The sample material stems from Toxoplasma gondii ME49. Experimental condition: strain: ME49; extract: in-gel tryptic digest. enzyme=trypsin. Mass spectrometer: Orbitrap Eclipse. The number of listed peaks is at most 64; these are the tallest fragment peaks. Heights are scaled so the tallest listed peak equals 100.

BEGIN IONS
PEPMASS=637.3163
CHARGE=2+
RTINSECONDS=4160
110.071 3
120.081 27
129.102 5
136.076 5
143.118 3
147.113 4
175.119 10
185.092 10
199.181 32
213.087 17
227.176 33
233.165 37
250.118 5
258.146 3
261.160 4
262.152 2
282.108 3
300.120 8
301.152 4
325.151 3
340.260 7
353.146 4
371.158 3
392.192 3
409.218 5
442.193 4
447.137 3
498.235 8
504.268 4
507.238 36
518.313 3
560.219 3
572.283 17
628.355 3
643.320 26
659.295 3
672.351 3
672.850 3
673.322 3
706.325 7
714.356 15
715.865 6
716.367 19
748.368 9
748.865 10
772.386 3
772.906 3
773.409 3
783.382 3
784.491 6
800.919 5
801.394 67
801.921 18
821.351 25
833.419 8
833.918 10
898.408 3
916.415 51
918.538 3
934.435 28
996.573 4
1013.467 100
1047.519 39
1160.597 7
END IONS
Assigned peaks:
y1: 175.119
y2: 262.152
y3: 409.218
y4: 572.283
y5: 643.320
y6: 714.356
y7: 801.394
y8: 916.415
y9: 1013.467
y9^2+: 507.238
b2: 261.160
y3-17: 392.192
y7-18: 783.382
y8-18: 898.408
y9-18^2+: 498.235
a2: 233.165
PD-28 internal: 185.092
PD internal: 213.087
PDS-18 internal: 282.108
PDS internal: 300.120
PDSA internal: 371.158
PDSAA internal: 442.193
imm F: 120.081
imm Y: 136.076
Peptide matches:
- FLPDSAAYFSR | 99%
PTMs: none; Calculated mass: 1272.6139 Da; Precursor error: +3.3 ppm; Intensity explained: 57%; Cleavages seen: 9 of 10; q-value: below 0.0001; From protein: Bacterial alpha-2-macroglobulin MG10 domain-containing protein (TGME49_215910, A0A125YHY7); Protein positions: 2547-2557; Protein's organism: Toxoplasma gondii; Neutral mass: 1272.618 Da